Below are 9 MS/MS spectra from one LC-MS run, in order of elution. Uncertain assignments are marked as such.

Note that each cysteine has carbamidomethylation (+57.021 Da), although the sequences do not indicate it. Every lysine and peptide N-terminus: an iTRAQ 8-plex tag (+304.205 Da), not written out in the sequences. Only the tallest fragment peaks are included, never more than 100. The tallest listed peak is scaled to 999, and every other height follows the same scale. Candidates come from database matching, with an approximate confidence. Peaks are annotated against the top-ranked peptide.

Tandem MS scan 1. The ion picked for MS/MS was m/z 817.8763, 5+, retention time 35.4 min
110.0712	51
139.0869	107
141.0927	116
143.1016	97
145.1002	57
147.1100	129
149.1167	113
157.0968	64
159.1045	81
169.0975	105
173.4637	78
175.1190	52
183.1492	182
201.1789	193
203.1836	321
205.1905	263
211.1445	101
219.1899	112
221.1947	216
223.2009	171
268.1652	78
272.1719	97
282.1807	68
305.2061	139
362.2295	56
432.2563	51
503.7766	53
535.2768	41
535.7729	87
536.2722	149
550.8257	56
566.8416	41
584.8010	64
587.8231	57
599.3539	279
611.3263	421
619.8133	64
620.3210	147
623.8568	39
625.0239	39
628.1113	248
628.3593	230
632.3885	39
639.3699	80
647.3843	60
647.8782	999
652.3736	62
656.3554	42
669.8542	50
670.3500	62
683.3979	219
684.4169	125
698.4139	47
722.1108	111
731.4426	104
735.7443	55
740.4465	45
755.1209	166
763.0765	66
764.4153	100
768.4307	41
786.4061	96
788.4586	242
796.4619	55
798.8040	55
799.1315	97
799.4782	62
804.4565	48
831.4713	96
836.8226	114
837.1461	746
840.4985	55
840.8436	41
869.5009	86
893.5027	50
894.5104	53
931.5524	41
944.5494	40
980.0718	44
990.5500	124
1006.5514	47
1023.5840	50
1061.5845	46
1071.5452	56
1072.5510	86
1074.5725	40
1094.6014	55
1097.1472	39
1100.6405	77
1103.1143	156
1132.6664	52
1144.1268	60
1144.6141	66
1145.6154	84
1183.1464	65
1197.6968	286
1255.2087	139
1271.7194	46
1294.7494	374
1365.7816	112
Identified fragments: int(AP) (169.0975), y1 (175.1190), int(PI-CO) (183.1492), int(PI) (211.1445), y2 (272.1719), int(PIA) (282.1807), b1 (362.2295), y9^3 (432.2563), y7^2 (550.8257), y8^2 (599.3539), y5 (611.3263), b10^3 (632.3885), y9-NH3^2 (639.3699), y9^2 (647.8782), y10^2 (683.3979), b12^3 (698.4139), b13^3 (731.4426), b14^3 (755.1209), y12^2 (788.4586), b15^3 (798.8040), b15^3 iso1 (799.1315), b16^3 (837.1461), b17^3 (869.5009), y7 (1100.6405), y8 (1197.6968), b16^2 (1255.2087), b26^3 (1271.7194), y9 (1294.7494), y10 (1365.7816)
ID: GSGKPSRPSKPTVAMDPIAPPGKPQNPR picked at isotope +1 [very strong, 99%]
Modifications: only the fixed ones | Chemical formula: C152[13C]28H303N51[15N]4O49S | Monoisotopic mass: 4083.3450 Da

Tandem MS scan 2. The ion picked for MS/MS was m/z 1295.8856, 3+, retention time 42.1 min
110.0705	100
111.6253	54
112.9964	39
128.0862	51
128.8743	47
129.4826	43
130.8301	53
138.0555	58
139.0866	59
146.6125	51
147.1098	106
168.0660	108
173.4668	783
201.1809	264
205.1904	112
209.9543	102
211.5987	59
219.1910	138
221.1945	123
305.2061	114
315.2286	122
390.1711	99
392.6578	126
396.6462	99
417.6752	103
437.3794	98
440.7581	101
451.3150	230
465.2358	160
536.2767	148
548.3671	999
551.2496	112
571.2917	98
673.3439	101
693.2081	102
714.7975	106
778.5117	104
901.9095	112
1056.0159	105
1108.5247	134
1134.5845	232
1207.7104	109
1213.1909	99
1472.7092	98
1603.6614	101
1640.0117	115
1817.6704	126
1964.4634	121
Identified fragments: Imm-H (110.0705), int(NFQ) (390.1711), y1 (451.3150), b1 (465.2358), b2 (536.2767), y2 (548.3671), y7 (1108.5247)
ID: CAHGYFNFQEGGCTACDCSHLGNNCDPK picked at isotope +1 [weak, 55%]; something else [weak, 45%]

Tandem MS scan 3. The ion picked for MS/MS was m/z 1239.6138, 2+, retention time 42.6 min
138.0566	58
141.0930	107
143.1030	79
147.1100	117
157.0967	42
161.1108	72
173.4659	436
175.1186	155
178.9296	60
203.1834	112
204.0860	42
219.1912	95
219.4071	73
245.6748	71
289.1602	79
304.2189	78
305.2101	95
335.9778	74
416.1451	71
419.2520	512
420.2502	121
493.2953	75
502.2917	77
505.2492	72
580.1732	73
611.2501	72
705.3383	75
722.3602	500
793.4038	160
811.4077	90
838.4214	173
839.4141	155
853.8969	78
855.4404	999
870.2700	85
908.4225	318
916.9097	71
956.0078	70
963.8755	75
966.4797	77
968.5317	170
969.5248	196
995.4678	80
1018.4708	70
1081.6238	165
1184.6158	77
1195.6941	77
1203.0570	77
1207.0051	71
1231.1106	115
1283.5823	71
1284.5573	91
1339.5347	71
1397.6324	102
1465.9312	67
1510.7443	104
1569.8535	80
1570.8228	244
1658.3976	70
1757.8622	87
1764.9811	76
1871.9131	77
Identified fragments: y1 (175.1186), y2 (289.1602), cleaved tag (305.2101), b1 (419.2520), b2-H2O (502.2917), b4-NH3 (705.3383), b4 (722.3602), b5 (793.4038), y7-NH3 (838.4214), y7 (855.4404), b6 (908.4225), y8 (968.5317), b7 (995.4678), y9 (1081.6238)
ID: NTSDAN(+0.98)SCQIIIPQNQVNR picked at isotope +1 [strong, 90%]
Modifications: deamidation on N6 | Chemical formula: C94[13C]7H169N32[15N]O37S | Monoisotopic mass: 2476.2283 Da

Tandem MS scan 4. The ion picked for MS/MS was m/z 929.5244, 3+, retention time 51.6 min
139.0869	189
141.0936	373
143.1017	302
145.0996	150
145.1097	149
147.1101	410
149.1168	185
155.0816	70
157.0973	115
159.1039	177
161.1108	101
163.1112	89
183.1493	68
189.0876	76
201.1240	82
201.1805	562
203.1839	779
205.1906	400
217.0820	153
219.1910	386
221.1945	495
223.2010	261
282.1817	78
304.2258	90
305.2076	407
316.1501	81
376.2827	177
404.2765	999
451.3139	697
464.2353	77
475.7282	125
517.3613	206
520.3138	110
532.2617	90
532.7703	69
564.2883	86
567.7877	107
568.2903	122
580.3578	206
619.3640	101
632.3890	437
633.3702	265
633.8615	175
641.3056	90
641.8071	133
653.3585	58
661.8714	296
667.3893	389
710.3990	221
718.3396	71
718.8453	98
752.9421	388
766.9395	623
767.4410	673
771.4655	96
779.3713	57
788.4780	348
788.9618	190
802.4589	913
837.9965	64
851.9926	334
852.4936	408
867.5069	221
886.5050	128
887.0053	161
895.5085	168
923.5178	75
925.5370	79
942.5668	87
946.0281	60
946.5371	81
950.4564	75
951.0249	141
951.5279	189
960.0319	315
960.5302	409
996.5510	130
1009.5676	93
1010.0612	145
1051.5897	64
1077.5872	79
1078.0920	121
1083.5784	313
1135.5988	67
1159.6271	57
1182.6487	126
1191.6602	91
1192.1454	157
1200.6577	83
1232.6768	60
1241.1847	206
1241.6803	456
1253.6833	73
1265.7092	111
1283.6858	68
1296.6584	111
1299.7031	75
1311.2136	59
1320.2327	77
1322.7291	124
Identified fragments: int(PG) (155.0816), int(TS) (189.0876), int(VT) (201.1240), int(SE) (217.0820), int(PLA) (282.1817), int(VSE) (316.1501), a1 (376.2827), b1 (404.2765), y1 (451.3139), b2 (517.3613), b7^2 (520.3138), y2 (580.3578), b3 (632.3890), b9^2 (633.3702), b10-NH3^2 (653.3585), b10^2 (661.8714), y3 (667.3893), b11^2 (710.3990), b12^2 (766.9395), b12^2 iso1 (767.4410), b4-NH3 (771.4655), b4 (788.4780), b13^2 (802.4589), b14^2 (851.9926), b14^2 iso1 (852.4936), y5 (867.5069), b15-H2O^2 (886.5050), b15-NH3^2 (887.0053), b15^2 (895.5085), p-NH3^3 (923.5178), b6-NH3 (925.5370), b6 (942.5668), y16^2 (951.0249), b16-NH3^2 (951.5279), b16^2 (960.0319), b16^2 iso1 (960.5302), y6 (996.5510), b17^2 (1009.5676), b17^2 iso1 (1010.0612), b18-NH3^2 (1051.5897), y18^2 (1077.5872), y18^2 iso1 (1078.0920), y7 (1083.5784), b20-NH3^2 (1159.6271), y8 (1182.6487), y20^2 (1191.6602), y9 (1253.6833), b9 (1265.7092), b10 (1322.7291)
ID: VLDRPGPPEGPLAVSEVTSEK picked at isotope +1 [very strong, 99%]
Modifications: only the fixed ones | Chemical formula: C109[13C]14H205N31[15N]2O39 | Monoisotopic mass: 2784.5483 Da

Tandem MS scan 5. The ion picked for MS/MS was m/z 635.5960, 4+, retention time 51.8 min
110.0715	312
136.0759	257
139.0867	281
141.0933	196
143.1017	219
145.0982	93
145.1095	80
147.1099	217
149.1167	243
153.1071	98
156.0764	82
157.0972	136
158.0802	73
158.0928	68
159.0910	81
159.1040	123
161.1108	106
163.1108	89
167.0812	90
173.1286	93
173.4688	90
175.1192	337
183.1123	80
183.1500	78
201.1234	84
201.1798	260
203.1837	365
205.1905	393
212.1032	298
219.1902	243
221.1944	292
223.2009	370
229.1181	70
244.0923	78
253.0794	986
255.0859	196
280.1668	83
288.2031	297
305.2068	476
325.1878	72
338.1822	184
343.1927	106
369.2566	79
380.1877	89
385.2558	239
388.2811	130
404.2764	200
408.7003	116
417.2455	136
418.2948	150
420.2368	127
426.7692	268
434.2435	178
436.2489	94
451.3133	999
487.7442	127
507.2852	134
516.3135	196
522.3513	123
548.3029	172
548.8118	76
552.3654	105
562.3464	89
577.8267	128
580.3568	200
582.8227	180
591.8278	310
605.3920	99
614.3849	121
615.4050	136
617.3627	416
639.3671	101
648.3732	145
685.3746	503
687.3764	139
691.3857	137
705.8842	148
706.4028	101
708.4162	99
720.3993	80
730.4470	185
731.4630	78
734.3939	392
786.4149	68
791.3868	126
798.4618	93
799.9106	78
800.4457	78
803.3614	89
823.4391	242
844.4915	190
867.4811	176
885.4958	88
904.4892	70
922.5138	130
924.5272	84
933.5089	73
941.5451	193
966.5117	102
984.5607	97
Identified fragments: y1-NH3 (158.0928), y1 (175.1192), y2 (288.2031), int(PNI) (325.1878), b1^2 (369.2566), y3 (417.2455), b2^2 (426.7692), y4 (516.3135), b5-H2O^2 (582.8227), b5^2 (591.8278), y5 (617.3627), b6-H2O^2 (639.3671), b6^2 (648.3732), b7^2 (705.8842), y6 (730.4470), b8^2 (734.3939), b9^2 (799.9106), y7 (844.4915), y8-NH3 (924.5272), y8 (941.5451)
ID: KDENSIN(+0.98)GMPNITVEIR [strong, 95%]
Modifications: deamidation on N7 | Chemical formula: C94[13C]14H183N29[15N]2O36S | Monoisotopic mass: 2538.3573 Da | Mass error: -1.0 ppm

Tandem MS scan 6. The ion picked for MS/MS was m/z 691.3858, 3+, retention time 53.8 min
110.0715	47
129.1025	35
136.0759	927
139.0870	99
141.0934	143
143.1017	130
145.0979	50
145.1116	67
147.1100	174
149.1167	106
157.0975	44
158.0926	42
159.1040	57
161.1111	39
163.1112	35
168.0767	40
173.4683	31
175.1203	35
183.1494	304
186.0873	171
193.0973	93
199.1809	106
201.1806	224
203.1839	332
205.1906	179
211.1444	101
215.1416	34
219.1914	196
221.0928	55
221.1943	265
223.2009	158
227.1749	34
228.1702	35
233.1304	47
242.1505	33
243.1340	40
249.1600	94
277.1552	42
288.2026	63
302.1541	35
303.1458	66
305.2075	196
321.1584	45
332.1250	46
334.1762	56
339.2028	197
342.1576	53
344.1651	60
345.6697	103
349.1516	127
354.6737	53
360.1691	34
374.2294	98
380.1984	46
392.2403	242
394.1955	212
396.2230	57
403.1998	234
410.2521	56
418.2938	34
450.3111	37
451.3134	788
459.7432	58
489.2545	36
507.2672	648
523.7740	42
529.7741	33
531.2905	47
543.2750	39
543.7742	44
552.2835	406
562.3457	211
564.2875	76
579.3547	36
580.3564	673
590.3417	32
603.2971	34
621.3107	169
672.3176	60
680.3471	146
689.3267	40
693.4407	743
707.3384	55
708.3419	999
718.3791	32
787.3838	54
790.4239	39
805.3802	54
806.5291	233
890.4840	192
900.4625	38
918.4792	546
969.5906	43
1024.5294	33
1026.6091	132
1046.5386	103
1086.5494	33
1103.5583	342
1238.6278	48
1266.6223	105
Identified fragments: Imm-Y (136.0759), int(QG-CO) (158.0926), int(PI-CO) (183.1494), int(QG) (186.0873), int(GY-CO) (193.0973), int(II-CO) (199.1809), int(PI) (211.1444), int(GY) (221.0928), int(II) (227.1749), int(IQ) (242.1505), int(IE) (243.1340), int(YI-CO) (249.1600), int(YI) (277.1552), int(GYI) (334.1762), int(PIQ) (339.2028), int(QGY) (349.1516), b1 (392.2403), int(PIQG) (396.2230), y1 (451.3134), b2-H2O (489.2545), b2 (507.2672), y2-H2O (562.3457), b3 (564.2875), y2 (580.3564), b4-H2O (603.2971), b4 (621.3107), a5 (680.3471), y3 (693.4407), b5 (708.3419), b6-H2O (787.3838), y4 (806.5291), a7 (890.4840), b7-H2O (900.4625), b7 (918.4792), y5 (969.5906), y6 (1026.6091), b8 (1046.5386), b9 (1103.5583), a10 (1238.6278), b10 (1266.6223)
ID: SN(+0.98)GGSPIQGYIIEK [very strong, 99%]
Modifications: deamidation on N2 | Chemical formula: C78[13C]14H150N22[15N]2O29 | Monoisotopic mass: 2071.1411 Da | Mass error: -2.7 ppm

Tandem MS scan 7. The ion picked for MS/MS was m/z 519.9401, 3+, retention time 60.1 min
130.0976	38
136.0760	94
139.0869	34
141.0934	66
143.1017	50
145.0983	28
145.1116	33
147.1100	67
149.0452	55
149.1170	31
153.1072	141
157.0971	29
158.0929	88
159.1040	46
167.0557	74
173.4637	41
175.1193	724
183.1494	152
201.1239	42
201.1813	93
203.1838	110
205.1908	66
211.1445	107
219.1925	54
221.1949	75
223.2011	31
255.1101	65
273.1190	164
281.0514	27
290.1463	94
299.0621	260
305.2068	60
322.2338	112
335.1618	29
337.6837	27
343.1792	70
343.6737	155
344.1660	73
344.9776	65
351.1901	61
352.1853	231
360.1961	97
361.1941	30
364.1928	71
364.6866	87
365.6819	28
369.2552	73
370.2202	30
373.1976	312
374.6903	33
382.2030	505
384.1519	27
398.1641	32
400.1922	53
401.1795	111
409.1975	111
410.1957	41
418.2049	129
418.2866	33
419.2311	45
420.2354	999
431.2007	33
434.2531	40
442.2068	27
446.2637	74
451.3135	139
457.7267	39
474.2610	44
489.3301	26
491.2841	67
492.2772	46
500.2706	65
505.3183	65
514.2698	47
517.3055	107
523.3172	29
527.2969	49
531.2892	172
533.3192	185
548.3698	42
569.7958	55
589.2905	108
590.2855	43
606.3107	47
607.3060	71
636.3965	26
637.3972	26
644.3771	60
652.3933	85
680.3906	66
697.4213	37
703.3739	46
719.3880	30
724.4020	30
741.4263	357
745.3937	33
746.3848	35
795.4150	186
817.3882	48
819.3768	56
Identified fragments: y1-NH3 (158.0929), y1 (175.1193), y2-NH3 (273.1190), y2 (290.1463), y3-H2O (400.1922), y3-NH3 (401.1795), y3 (418.2049), b1 (420.2354), y7-NH3^2 (431.2007), p-NH3^3 (514.2698), y4 (531.2892), b2 (533.3192), y9^2 (569.7958), y5 (644.3771), a3 (652.3933), b3 (680.3906), y6-NH3 (724.4020), y6 (741.4263), b4 (817.3882)
ID: DLFDPIIQDR, carrying a sodium ion in place of a proton (+21.982 Da) at an undetermined site [strong, 90%]

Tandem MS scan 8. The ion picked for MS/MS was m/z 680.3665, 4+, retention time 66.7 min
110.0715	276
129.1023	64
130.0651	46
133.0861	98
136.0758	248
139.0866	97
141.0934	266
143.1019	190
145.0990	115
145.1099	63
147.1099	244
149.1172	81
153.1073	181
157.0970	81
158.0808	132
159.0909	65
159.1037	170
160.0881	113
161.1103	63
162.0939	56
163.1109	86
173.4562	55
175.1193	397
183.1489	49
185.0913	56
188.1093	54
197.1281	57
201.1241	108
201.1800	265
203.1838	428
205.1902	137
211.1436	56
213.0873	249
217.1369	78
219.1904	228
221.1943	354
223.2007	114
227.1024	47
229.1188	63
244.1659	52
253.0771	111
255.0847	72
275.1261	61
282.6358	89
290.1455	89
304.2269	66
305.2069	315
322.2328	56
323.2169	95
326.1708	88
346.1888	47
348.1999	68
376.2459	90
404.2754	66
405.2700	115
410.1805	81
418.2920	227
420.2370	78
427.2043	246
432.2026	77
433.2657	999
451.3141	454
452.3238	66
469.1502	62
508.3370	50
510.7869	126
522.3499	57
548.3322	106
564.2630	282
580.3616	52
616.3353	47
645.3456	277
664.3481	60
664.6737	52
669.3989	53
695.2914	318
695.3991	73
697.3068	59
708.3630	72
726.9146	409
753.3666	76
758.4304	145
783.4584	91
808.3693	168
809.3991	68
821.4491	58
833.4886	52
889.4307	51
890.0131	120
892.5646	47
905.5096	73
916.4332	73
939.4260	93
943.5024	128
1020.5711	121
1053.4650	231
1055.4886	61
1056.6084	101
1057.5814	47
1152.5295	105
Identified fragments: Imm-H (110.0715), y1 (175.1193), y4^2 (282.6358), y2 (290.1455), int(PDL) (326.1708), a1 (405.2700), y3-NH3 (410.1805), y3 (427.2043), b1 (433.2657), y4 (564.2630), b3 (645.3456), b6^2 (669.3989), y5 (695.2914), int(FKD) (695.3991), b7^2 (726.9146), b4 (758.4304), b8^2 (783.4584), b10^2 (890.0131), b5 (905.5096), y7 (939.4260), y8 (1053.4650), y9 (1152.5295)
ID: QPDLFKDIVNMLMHHDR picked at isotope +1 [very strong, 99%]
Modifications: only the fixed ones | Chemical formula: C106[13C]14H193N33[15N]2O32S2 | Monoisotopic mass: 2716.4403 Da

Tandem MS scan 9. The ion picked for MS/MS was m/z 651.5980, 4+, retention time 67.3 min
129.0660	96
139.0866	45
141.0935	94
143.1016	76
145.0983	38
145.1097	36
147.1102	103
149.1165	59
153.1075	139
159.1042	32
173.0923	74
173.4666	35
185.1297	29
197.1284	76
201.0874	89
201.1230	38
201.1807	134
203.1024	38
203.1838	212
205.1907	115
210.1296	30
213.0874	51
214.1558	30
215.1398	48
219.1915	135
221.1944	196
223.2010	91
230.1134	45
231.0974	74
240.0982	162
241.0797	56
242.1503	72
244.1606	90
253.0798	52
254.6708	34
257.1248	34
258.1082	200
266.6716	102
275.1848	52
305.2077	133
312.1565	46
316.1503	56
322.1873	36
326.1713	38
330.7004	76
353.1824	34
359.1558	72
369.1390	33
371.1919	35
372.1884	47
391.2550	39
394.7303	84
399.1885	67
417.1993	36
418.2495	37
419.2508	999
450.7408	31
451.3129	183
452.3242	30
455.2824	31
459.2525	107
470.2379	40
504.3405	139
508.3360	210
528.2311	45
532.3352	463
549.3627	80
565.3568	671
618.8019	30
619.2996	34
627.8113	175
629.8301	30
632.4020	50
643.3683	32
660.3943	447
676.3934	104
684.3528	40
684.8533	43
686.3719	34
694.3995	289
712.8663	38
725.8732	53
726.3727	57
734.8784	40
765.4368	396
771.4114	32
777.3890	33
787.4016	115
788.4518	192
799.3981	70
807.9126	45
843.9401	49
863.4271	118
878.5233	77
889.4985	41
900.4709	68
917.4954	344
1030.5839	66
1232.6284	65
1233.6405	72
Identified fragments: int(AE-CO) (173.0923), int(LT-H2O) (197.1284), int(AE) (201.0874), int(IS) (201.1230), int(LQ-CO) (214.1558), int(LT) (215.1398), int(QE-CO) (230.1134), int(QE-H2O) (240.0982), int(LQ) (242.1503), int(TE(+21.98)) (253.0798), y2^2 (254.6708), int(QQ) (257.1248), int(QE) (258.1082), int(ISD) (316.1503), int(QEI-H2O) (353.1824), int(QEI) (371.1919), a1 (391.2550), b1 (419.2508), y1 (451.3129), a2 (504.3405), y2 (508.3360), b2 (532.3352), y3 (565.3568), y9^2 (629.8301), a3 (632.4020), b3-NH3 (643.3683), b3 (660.3943), y4-H2O (676.3934), y10^2 (686.3719), y4 (694.3995), y11-H2O^2 (734.8784), y5 (765.4368), b4-NH3 (771.4114), y12^2 (787.4016), b4 (788.4518), y13^2 (843.9401), y6 (878.5233), a5 (889.4985), b5-NH3 (900.4709), b5 (917.4954), b6 (1030.5839), b8 (1232.6284), b8 iso1 (1233.6405)
ID: NLQQEISDLTEQIAEGGK with a sodium ion in place of a proton (+21.982 Da); the site is not settled [strong, 90%]

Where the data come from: Organism: Sus scrofa domesticus. Sample conditions: run type: fraction series; strain: Duroc x Landrace x Large White crossbred; material: longissimus dorsi skeletal muscle; multiplexed diets: control (1.31% lysine), lysine deficiency (0.83% lysine), lysine rescue, pooled reference; fraction: 12. The peptides come from proteins digested with trypsin. MS instrument: Orbitrap Fusion | fragmentation: HCD.